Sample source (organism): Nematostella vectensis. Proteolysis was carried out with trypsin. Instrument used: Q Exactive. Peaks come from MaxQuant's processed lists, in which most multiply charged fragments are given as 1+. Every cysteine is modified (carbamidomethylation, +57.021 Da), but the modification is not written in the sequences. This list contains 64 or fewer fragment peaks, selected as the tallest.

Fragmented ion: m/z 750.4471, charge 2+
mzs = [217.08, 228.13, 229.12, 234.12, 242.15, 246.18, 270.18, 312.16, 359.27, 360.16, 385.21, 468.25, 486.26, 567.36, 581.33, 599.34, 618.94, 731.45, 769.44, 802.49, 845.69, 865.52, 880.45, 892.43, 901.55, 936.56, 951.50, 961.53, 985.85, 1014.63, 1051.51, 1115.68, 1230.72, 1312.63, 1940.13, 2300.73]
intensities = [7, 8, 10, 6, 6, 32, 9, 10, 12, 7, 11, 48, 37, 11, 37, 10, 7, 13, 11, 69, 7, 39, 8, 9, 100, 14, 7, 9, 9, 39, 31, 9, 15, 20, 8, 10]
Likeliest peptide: [Carbamyl]-LLDTLVAMQLLVK
Confidence in the match: 90%
Mods: carbamylation on the N-terminus; Intensity explained: 68%; Bond coverage: 8 of 12; Neutral mass: 1498.880 Da; Order not fixed by the main ion series: L1-L2, M8-L10, V12-K13
Explained peaks:
internal DT	217.08
internal LD	229.12
internal QL	242.15
y2	246.18
b2	270.18
y3	359.27
b3	385.21
b4-H2O	468.25
b4	486.26
b5-H2O	581.33
b5	599.34
y6	731.45
b7	769.44
y7	802.49
y8	901.55
y9	1014.63
y10	1115.68
y11	1230.72